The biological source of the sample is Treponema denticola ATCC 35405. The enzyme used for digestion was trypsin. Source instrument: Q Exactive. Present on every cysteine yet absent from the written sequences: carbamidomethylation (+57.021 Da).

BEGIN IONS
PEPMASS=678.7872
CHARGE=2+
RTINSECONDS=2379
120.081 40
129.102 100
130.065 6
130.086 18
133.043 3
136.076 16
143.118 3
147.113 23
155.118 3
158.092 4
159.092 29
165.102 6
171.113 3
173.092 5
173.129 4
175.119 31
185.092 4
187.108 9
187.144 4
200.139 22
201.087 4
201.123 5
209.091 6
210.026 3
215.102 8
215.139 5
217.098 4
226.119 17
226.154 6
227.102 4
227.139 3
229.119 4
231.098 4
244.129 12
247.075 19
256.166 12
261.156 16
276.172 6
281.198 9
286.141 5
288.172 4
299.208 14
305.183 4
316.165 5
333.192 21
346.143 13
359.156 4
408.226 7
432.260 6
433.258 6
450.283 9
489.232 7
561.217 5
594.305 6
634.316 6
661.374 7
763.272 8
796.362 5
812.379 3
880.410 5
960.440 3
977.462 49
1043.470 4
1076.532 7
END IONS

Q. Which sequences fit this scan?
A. KDDSN(deam)SDWFNK (confidence 98%)

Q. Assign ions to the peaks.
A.
  120.08 immonium F
  129.10 y1-H2O
  130.09 y1-NH3
  147.11 y1
  159.09 immonium W
  226.12 b2-H2O
  227.10 b2-NH3
  244.13 b2
  261.16 y2
  359.16 b3
  408.23 y3
  561.22 b5
  594.31 y4
  763.27 b7
  796.36 y6

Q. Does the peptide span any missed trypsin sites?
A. Cleavage did not occur after K1; the total is 1.

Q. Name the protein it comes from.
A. Uncharacterized protein (TDE_2779, Q73IZ8), residues 223 to 233.

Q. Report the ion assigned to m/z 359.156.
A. Peak m/z 359.156 -> b3: the first 3 residues (KDD), charge 1+.

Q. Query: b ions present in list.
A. b2, b3, b5 and b7.